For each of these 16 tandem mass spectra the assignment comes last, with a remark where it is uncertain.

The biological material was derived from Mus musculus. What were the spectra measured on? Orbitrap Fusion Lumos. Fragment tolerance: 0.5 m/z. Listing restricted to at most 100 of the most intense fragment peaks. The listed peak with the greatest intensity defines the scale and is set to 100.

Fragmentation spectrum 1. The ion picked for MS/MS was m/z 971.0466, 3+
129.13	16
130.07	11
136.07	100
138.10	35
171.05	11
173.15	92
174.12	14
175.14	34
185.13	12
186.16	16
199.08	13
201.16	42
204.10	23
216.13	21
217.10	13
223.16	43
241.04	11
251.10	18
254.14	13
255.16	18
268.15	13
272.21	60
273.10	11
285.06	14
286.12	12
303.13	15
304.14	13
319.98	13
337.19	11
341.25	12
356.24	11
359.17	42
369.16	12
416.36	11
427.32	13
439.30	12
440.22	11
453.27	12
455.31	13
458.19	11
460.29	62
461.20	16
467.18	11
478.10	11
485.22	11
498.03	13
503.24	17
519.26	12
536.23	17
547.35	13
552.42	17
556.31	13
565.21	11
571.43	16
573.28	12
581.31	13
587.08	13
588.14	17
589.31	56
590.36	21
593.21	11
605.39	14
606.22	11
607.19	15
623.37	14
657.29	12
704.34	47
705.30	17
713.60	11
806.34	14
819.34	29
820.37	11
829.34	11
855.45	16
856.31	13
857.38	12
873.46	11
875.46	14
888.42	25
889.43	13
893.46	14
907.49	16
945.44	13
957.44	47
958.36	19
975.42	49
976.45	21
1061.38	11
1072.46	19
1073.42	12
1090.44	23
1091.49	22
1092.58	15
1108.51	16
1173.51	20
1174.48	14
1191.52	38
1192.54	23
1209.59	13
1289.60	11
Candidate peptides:
1. SISQSSTDSYSSAASYTDSS[Phospho]DDETSPR	fair
2. SISQSSTDSYSSAASYTDS[Phospho]SDDETSPR	speculative
Species: Mus musculus | Measured neutral mass: 2910.118 Da
Interpreted peaks, taking the likeliest candidate: imm(Y) at 136.07; a2+ at 173.15; y1+ at 175.14; b2+ at 201.16; y2-H2O+ at 254.14; y2-NH3+ at 255.16; y2+ at 272.21; y3-H2O+ at 341.25; y3+ at 359.17; y4+ at 460.29; y4+ iso1 at 461.20; b5-H2O+ at 485.22; b5+ at 503.24; b6-NH3+ at 573.28; y5+ at 589.31; y6+ at 704.34; y6+ iso1 at 705.30; b8+ at 806.34; y7+ at 819.34; y7+ iso1 at 820.37; y8-H3PO4+ at 888.42; y8-H3PO4+ iso1 at 889.43; b9+ at 893.46; y9-H3PO4+ at 975.42; y9-H3PO4+ iso1 at 976.45; y9+ at 1073.42; y10-H3PO4+ at 1090.44; y11-H3PO4+ at 1191.52; y11-H3PO4+ iso1 at 1192.54; y11+ at 1289.60

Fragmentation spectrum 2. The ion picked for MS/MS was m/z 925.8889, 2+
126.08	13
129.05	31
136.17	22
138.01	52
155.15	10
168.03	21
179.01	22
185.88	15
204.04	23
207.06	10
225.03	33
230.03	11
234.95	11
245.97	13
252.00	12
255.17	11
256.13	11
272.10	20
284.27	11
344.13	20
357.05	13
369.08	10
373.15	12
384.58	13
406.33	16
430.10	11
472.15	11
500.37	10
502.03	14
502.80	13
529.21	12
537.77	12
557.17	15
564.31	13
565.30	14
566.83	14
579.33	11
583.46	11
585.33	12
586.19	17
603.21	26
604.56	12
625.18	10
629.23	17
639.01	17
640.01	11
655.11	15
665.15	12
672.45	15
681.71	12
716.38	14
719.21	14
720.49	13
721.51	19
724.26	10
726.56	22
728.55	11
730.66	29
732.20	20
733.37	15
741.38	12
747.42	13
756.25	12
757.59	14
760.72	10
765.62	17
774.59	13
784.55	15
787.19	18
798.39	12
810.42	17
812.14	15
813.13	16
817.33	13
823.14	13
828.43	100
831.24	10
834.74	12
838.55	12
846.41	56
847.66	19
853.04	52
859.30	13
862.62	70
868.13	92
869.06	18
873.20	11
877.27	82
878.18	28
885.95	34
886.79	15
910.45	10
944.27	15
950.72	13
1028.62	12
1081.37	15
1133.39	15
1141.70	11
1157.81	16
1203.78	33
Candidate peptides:
1. HSS[Phospho]PTEERDEPAYPR	good
2. HS[Phospho]SPTEERDEPAYPR	speculative
3. HSSPT[Phospho]EERDEPAYPR	speculative
Modifications: phosphorylation on S3 | Monoisotopic mass: 1849.7632 Da | Precursor error: +0.0 ppm | Bonds covered: 5 of 14 | Species: Mus musculus | Measured neutral mass: 1849.763 Da
Interpreted peaks, taking the likeliest candidate: imm(Y) at 136.17; b2-H2O+ at 207.06; b2+ at 225.03; y2+ at 272.10; y9++ at 566.83; y5-H2O+ at 585.33; y5-NH3+ at 586.19; y5+ at 603.21; b6+ at 719.21; y6+ at 732.20; precursor-H3PO4++ at 877.27

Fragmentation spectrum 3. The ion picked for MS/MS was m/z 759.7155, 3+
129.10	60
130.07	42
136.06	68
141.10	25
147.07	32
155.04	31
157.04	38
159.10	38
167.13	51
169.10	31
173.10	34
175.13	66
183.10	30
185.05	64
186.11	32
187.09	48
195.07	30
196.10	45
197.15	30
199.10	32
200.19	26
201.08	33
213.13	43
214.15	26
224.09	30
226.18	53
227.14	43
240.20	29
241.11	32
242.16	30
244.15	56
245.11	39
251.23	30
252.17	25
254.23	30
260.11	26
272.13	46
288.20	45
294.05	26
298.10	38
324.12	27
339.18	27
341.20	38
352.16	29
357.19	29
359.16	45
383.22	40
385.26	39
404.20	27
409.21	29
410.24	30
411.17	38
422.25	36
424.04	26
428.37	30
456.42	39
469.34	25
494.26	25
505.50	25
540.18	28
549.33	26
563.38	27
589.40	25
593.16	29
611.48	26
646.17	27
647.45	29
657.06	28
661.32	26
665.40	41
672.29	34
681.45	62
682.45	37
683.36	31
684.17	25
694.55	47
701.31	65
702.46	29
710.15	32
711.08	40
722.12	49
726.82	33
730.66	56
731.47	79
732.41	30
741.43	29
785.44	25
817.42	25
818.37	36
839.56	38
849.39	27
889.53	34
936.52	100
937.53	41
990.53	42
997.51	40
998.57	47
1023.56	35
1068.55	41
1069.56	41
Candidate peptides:
1. SS[Phospho]PPAPSLPPGSVSPGTPQALPR	good
2. S[Phospho]SPPAPSLPPGSVSPGTPQALPR	speculative
Modifications: phosphorylation on S2 | Monoisotopic mass: 2276.1202 Da | Precursor error: +2.0 ppm | Bonds covered: 11 of 22 | Species: Mus musculus | Measured neutral mass: 2276.125 Da
Interpreted peaks, taking the likeliest candidate: b2-H3PO4+ or y1-H2O+ at 157.04; y1+ at 175.13; y2+ at 272.13; a3+ at 324.12; b3+ at 352.16; y3+ at 385.26; y4+ at 456.42; y6+ at 681.45; b8+ at 817.42; y8+ at 839.56; y9+ at 936.52; y9+ iso1 at 937.53; y10+ at 1023.56; b11+ at 1068.55

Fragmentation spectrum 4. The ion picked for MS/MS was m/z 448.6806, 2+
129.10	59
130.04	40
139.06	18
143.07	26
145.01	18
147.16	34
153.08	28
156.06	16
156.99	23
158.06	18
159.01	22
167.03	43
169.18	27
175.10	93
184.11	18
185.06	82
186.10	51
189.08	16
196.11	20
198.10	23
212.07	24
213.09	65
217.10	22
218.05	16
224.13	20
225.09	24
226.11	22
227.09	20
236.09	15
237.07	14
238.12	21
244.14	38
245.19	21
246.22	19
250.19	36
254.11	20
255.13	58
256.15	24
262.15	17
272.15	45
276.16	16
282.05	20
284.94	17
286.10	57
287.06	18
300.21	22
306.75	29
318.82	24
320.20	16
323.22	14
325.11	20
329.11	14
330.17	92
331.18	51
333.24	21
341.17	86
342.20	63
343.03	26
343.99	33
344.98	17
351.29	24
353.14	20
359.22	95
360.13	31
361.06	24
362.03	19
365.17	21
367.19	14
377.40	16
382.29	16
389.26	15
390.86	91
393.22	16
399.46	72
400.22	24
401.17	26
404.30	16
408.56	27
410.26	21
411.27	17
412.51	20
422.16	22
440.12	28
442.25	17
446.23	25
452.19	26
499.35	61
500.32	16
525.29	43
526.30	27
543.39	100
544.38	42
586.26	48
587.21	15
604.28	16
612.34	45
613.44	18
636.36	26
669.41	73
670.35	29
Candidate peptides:
1. GES[Phospho]SPSPR	good
2. GESS[Phospho]PSPR	speculative
Modifications: phosphorylation on S3 | Monoisotopic mass: 895.3437 Da | Precursor error: +3.3 ppm | Bonds covered: 4 of 7 | Species: Mus musculus | Measured neutral mass: 895.347 Da
Interpreted peaks, taking the likeliest candidate: a2+ at 159.01; y1+ at 175.10; y2+ at 272.15; y3+ at 359.22; y3+ iso1 at 360.13; precursor-H3PO4++ at 399.46; y5+ at 543.39; y5+ iso1 at 544.38; y6-H3PO4+ at 612.34; y6-H3PO4+ iso1 at 613.44

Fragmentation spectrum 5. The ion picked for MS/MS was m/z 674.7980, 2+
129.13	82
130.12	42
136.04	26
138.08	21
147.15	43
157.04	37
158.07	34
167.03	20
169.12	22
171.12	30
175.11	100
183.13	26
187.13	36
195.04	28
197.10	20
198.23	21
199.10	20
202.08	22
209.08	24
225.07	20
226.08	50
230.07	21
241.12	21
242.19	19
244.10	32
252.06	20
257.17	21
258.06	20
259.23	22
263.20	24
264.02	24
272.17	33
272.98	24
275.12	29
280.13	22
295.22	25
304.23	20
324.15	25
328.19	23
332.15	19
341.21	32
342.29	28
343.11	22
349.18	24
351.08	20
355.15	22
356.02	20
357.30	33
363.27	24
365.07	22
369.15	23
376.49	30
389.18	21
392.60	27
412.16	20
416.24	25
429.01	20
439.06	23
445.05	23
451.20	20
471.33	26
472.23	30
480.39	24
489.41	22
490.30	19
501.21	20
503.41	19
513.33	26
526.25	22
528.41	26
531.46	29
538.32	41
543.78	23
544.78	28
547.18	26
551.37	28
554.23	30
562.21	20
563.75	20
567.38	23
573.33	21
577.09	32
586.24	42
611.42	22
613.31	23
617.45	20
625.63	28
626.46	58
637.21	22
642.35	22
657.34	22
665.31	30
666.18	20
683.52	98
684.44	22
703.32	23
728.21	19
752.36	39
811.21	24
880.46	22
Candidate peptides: unidentified
Measured neutral mass: 1347.581 Da

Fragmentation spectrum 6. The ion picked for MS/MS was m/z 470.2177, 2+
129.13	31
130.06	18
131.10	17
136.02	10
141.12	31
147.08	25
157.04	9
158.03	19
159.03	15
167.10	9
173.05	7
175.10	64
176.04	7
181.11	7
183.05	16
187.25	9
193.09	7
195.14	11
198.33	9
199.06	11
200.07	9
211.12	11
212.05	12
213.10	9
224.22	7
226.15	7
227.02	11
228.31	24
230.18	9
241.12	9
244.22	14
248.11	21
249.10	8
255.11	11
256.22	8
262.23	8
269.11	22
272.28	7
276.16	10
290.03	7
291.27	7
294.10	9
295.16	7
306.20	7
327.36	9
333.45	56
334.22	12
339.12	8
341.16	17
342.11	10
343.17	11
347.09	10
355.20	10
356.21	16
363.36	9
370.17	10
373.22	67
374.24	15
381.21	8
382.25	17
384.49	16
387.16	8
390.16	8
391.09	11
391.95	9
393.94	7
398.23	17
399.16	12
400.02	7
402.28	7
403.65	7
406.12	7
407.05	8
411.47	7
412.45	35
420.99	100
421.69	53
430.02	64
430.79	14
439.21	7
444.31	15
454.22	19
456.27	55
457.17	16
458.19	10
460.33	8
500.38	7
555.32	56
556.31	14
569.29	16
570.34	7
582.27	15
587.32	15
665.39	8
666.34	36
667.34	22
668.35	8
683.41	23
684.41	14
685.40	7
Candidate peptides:
1. GTQVT[Phospho]PTR	good
2. GT[Phospho]QVTPTR	speculative
Modifications: phosphorylation on T5 | Monoisotopic mass: 938.4223 Da | Precursor error: -1.5 ppm | Bonds covered: 3 of 7 | Species: Mus musculus | Measured neutral mass: 938.421 Da
Interpreted peaks, taking the likeliest candidate: b2-H2O+ at 141.12; y1+ at 175.10; b3-H2O+ at 269.11; y2+ at 276.16; y3+ at 373.22; y3+ iso1 at 374.24; precursor-H3PO4++ at 420.99; y4-H3PO4+ at 456.27; y4-H3PO4+ iso1 at 457.17; y5-H3PO4+ at 555.32; y5-H3PO4+ iso1 at 556.31; y6-H3PO4+ at 683.41

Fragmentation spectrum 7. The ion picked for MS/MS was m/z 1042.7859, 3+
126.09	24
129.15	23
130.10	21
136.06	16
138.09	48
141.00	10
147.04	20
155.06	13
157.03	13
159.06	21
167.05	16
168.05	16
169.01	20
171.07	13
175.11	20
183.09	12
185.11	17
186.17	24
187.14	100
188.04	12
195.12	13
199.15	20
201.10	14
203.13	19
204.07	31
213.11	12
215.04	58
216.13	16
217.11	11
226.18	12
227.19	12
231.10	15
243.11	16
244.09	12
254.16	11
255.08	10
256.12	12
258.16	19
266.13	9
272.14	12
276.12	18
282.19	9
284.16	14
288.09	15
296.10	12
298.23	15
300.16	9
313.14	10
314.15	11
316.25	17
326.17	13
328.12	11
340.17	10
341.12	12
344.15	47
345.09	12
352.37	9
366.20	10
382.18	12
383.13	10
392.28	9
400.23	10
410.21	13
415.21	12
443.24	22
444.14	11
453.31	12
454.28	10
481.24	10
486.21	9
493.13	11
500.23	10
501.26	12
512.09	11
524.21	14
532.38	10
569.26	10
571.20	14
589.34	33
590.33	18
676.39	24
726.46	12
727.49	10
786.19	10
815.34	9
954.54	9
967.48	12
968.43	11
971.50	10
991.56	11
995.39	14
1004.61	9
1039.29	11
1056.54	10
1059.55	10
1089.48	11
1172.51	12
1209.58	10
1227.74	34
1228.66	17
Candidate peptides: not identified
Measured neutral mass: 3125.336 Da

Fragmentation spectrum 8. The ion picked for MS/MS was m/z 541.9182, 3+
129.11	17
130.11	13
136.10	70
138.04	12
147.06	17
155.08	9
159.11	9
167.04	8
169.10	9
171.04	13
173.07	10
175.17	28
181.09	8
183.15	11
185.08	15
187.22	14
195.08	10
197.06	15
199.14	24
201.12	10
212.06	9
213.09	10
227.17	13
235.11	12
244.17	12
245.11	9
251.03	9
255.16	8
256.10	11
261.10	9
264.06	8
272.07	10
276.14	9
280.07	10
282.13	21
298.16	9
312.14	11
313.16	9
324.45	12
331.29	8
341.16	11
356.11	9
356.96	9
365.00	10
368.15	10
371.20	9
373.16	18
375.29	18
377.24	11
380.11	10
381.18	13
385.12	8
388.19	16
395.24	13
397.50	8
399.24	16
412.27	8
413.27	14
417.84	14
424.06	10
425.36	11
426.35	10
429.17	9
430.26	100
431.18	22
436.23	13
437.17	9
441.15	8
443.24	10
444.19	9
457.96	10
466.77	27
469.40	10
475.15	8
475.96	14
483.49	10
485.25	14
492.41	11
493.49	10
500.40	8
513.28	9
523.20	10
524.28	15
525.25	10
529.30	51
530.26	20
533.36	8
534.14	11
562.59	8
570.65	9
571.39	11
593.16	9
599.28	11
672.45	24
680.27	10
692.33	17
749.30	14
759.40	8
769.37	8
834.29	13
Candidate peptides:
1. TPTVPDS[Phospho]PGYVGPTR	tentative
2. TPT[Phospho]VPDSPGYVGPTR	speculative
3. T[Phospho]PTVPDSPGYVGPTR	speculative
Species: Mus musculus | Measured neutral mass: 1622.733 Da
Interpreted peaks, taking the likeliest candidate: imm(Y) at 136.10; y1+ at 175.17; b2-H2O+ at 181.09; b2+ at 199.14; y2+ at 276.14; b3-H2O+ at 282.13; y3+ at 373.16; y7++ at 375.29; b4+ at 399.24; y4-H2O+ at 412.27; y4+ at 430.26; y4+ iso1 at 431.18; b9++ at 466.77; y5+ at 529.30; y5+ iso1 at 530.26; y6+ at 692.33; y7+ at 749.30

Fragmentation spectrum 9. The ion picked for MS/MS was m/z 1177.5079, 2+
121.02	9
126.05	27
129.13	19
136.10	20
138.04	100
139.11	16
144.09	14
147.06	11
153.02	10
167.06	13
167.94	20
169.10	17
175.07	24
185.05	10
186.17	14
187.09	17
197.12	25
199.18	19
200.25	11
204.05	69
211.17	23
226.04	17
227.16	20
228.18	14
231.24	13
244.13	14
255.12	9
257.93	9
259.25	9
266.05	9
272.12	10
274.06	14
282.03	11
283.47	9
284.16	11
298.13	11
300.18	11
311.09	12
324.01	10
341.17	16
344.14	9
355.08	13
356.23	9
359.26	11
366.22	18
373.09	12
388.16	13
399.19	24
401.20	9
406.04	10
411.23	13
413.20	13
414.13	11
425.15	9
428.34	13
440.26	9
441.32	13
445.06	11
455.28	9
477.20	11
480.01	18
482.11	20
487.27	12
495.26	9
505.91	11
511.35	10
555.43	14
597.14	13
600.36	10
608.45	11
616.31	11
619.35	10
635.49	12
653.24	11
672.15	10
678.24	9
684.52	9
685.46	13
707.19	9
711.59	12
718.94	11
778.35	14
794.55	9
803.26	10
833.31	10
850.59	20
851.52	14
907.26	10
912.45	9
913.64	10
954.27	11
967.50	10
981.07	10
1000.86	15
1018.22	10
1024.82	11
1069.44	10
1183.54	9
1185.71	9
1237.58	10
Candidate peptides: unidentified
Measured neutral mass: 2353.001 Da

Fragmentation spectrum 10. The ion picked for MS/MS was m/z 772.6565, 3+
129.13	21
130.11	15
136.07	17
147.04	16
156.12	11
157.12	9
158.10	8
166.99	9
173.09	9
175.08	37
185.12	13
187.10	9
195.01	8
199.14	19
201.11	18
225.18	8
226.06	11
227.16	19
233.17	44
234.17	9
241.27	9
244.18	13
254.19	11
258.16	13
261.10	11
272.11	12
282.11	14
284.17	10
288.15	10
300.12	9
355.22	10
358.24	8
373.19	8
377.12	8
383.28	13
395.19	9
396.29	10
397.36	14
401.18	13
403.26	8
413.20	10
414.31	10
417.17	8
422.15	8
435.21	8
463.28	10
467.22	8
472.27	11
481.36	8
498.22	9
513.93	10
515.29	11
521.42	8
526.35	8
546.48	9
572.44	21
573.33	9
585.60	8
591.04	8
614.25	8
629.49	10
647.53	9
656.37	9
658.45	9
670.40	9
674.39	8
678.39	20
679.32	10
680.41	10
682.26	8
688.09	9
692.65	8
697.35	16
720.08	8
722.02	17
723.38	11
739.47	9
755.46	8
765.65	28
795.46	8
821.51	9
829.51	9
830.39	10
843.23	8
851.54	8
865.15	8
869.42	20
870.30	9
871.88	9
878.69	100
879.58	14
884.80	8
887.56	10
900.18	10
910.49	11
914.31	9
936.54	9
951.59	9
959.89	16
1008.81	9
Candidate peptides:
1. DSPYPESSPDMAEDLS[Phospho]PSRR	good
Modifications: phosphorylation on S16 | Monoisotopic mass: 2314.9413 Da | Precursor error: +2.7 ppm | Bonds covered: 7 of 19 | Species: Mus musculus | Measured neutral mass: 2314.948 Da
Interpreted peaks: imm(Y) at 136.07; y1+ at 175.08; a3+ at 272.11; b3-H2O+ at 282.11; b3+ at 300.12; a4+ at 435.21; b4+ at 463.28; y4+ at 515.29; y5+ at 682.26; y6-H3PO4+ at 697.35; y6+ at 795.46; y15++ or y16-H3PO4++ at 878.69; y7+ at 910.49

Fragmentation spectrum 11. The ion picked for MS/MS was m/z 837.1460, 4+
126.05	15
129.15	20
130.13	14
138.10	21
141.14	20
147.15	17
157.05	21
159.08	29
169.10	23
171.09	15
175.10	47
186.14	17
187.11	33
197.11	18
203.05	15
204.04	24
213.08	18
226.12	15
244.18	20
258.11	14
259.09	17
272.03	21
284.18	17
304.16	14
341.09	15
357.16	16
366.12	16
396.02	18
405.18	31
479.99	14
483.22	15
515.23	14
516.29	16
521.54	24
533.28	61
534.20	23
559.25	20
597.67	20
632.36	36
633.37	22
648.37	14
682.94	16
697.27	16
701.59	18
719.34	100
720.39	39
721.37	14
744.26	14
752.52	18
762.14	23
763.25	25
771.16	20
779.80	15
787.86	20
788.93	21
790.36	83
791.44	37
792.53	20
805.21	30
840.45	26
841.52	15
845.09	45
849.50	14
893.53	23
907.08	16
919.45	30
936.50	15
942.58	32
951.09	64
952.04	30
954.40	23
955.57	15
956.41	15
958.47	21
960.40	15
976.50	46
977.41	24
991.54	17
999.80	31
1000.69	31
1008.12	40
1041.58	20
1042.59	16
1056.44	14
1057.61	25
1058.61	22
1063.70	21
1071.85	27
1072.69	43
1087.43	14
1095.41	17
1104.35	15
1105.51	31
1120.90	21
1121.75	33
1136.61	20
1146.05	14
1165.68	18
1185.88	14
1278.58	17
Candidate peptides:
1. SDSLRPALNSPVERPS[Phospho]PDLEEGEASVQTER	fair
2. SDSLRPALNS[Phospho]PVERPSPDLEEGEASVQTER	speculative
Species: Mus musculus | Measured neutral mass: 3344.555 Da
Interpreted peaks, taking the likeliest candidate: y1+ at 175.10; b2+ at 203.05; y2+ at 304.16; y3+ at 405.18; y4-H2O+ at 515.23; y4-NH3+ at 516.29; y4+ at 533.28; y4+ iso1 at 534.20; b5+ at 559.25; y5+ at 632.36; y6+ at 719.34; y6+ iso1 at 720.39; b14++ at 762.14; y7+ at 790.36; y7+ iso1 at 791.44; b8+ at 840.45; b8+ iso1 at 841.52; b16-H3PO4++ at 845.09; b17-H3PO4++ at 893.53; y8+ at 919.45; b9-H2O+ at 936.50; b17++ at 942.58; b18-H3PO4++ at 951.09; b9+ at 954.40; b9+ iso1 at 955.57; y9-H2O+ at 958.47; y9+ at 976.50; y9+ iso1 at 977.41; b18++ at 999.80; b10+ at 1041.58; b10+ iso1 at 1042.59; b19++ at 1056.44; y10+ at 1105.51; b21-H3PO4++ at 1136.61; b23++ at 1278.58

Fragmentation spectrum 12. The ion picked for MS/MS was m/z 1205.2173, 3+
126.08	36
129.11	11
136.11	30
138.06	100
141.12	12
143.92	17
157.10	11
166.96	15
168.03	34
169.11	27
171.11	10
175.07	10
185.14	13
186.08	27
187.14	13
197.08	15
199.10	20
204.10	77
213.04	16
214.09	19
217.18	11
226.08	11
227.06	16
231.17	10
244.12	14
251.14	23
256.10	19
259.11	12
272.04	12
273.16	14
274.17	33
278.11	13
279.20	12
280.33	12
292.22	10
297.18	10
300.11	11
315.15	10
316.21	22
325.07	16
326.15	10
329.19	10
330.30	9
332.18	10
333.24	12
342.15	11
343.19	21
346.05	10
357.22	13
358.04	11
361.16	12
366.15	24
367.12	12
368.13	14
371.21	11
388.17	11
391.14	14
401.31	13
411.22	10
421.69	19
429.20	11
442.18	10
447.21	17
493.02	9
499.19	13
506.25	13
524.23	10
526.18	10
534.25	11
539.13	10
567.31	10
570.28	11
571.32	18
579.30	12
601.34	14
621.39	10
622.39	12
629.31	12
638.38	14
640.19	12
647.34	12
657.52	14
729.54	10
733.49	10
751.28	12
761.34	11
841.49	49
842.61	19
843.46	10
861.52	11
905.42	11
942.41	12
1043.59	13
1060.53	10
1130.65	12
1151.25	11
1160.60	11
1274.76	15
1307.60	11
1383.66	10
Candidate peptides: unknown
Measured neutral mass: 3612.630 Da

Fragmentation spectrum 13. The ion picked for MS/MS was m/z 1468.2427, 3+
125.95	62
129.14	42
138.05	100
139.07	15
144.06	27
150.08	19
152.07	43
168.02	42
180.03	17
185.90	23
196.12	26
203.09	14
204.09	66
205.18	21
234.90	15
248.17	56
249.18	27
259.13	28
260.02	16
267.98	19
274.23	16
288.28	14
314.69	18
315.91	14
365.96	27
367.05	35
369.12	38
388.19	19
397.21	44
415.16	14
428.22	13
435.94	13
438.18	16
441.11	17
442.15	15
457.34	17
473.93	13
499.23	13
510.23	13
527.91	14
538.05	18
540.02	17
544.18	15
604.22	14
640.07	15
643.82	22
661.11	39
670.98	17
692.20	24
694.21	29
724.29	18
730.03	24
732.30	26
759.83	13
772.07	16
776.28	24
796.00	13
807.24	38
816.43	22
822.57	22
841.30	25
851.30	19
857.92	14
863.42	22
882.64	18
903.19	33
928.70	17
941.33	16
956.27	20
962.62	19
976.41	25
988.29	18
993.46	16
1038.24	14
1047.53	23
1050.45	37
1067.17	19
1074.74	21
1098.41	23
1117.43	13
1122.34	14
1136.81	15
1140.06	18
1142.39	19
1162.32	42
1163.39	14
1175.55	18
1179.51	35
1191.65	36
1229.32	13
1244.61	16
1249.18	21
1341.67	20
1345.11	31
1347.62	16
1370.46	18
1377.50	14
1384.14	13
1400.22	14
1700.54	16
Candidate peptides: unidentified
Measured neutral mass: 4401.706 Da

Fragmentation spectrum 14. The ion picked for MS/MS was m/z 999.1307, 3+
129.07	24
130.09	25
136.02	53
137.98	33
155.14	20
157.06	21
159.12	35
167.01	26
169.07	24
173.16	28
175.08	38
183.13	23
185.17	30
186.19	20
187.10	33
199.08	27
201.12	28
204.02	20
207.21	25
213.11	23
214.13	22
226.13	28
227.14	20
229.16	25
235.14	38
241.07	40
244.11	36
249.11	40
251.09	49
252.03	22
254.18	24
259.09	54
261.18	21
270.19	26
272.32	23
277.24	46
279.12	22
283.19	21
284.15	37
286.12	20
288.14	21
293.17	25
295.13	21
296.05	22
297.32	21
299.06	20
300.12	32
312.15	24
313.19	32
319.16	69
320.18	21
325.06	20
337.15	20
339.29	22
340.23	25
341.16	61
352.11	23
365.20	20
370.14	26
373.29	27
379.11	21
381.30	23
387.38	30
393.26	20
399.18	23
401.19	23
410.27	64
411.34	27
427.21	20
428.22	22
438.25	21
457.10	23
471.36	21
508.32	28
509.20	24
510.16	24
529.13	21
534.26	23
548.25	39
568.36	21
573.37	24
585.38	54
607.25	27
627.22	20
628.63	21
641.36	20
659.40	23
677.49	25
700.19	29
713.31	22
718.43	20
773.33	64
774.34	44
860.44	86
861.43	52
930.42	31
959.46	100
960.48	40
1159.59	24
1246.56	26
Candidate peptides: none found
Measured neutral mass: 2994.370 Da

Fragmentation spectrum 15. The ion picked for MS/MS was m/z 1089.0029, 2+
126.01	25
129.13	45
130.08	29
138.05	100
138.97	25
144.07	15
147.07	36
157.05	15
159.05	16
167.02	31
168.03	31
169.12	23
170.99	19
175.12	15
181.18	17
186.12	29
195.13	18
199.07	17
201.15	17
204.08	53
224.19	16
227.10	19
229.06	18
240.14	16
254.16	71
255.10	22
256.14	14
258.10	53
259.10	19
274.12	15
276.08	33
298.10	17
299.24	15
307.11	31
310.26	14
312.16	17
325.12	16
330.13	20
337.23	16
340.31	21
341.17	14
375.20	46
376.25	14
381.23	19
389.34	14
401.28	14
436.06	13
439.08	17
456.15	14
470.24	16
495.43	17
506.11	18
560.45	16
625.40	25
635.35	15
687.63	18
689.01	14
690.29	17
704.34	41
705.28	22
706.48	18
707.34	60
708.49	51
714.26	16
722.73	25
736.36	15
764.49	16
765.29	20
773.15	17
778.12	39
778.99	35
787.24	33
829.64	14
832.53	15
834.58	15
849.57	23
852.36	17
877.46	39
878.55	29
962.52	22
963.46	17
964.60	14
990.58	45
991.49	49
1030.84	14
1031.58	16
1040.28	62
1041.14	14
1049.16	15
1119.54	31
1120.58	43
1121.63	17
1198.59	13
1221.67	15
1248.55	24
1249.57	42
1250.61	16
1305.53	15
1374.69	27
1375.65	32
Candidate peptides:
1. RPGPSPDGLLEEGS[Phospho]PTMVEK picked at isotope +1	firm
Modifications: phosphorylation on S14 | Monoisotopic mass: 2174.9919 Da | Bonds covered: 13 of 19 | Species: Mus musculus | Measured neutral mass: 2175.991 Da (M+1 peak)
Interpreted peaks: a1+ at 129.13; y1+ at 147.07; b2+ at 254.16; y2-H2O+ at 258.10; y2+ at 276.08; y3+ at 375.20; y3+ iso1 at 376.25; y4+ at 506.11; b7-NH3+ at 690.29; y6+ at 704.34; y6+ iso1 at 705.28; b7+ at 707.34; a8+ or b15-H3PO4++ at 736.36; b8+ at 764.49; b17-H3PO4++ at 852.36; b9+ at 877.46; b10+ at 990.58; b11+ at 1119.54; b12+ at 1248.55; b13+ at 1305.53; b14-H3PO4+ at 1374.69

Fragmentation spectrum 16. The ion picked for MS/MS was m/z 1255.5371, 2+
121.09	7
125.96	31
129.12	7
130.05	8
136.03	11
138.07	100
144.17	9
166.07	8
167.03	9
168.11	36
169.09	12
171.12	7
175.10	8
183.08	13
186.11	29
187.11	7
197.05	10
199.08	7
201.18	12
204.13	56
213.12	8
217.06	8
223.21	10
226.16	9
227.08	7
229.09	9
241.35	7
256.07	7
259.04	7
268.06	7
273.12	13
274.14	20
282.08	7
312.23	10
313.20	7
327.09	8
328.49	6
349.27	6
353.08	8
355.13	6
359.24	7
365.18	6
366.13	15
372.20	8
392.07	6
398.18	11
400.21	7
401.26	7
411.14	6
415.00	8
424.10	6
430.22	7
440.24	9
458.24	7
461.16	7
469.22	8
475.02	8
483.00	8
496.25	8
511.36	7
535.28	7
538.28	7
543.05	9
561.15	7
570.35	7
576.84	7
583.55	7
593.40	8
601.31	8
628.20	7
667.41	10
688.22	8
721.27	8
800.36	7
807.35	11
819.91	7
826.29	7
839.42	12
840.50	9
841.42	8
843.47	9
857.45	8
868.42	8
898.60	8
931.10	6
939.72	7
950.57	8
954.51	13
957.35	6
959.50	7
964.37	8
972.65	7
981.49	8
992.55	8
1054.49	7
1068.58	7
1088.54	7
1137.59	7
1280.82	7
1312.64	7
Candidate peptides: no peptide assigned
Measured neutral mass: 2509.060 Da